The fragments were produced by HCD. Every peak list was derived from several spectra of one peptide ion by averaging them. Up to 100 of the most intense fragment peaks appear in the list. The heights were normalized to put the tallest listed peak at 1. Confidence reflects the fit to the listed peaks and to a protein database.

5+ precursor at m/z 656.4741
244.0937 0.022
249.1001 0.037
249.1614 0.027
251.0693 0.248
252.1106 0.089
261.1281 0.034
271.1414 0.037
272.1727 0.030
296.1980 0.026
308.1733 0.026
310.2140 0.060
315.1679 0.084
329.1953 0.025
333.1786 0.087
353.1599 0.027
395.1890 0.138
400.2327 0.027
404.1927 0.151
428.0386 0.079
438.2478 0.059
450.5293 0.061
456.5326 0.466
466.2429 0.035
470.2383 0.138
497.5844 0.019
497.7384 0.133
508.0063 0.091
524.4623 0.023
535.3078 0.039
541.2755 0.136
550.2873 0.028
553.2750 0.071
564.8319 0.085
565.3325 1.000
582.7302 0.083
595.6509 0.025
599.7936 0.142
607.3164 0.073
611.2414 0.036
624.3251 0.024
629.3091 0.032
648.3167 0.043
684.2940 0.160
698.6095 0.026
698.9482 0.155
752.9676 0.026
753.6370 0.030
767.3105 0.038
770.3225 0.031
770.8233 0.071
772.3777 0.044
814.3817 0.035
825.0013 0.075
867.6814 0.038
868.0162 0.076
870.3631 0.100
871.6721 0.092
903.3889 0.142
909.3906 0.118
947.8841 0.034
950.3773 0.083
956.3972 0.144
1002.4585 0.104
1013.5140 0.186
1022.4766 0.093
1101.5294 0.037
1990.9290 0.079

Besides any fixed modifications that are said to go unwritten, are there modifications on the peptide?
Yes, list phosphorylation on Y7, carbamidomethylation on C12 and carbamidomethylation on C17.

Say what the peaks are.
333.1786 → y3+ +EGK
470.2383 → y4+ +H
541.2755 → y5+ +A
271.1414 → y5++
404.1927 → y7++ +EH
684.2940 → y11++
456.5326 → y11+++
950.3773 → y16++
698.6095 → y18+++ +GH
752.9676 → y19+++ +Y
871.6721 → y21+++ +Y[Phospho]L
466.2429 → b4+
553.2750 → b5+ +S
909.3906 → b7+ +LY[Phospho]
1022.4766 → b8+ +L
770.3225 → b12++
870.3631 → b14++ +AE
956.3972 → b16++ +GD
867.6814 → b21+++
315.1679 → y3-H2O+
395.1890 → y7-H2O++
947.8841 → b16-NH3++
438.2478 → a4+
353.1599 → int. TNH
868.0162 → b21+++ isotope

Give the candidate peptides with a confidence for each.
LTNHSLY[Phospho]LYGHC[Carbamidomethyl]AEGDC[Carbamidomethyl]REDEHAHEGK
Posterior probability: 0.95

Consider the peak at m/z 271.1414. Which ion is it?
m/z 271.1414, ion y5++, the last 5 residues (AHEGK), charge 2+.

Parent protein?
Ferric uptake regulation protein (fur, P0A9A9), residues 122 to 148.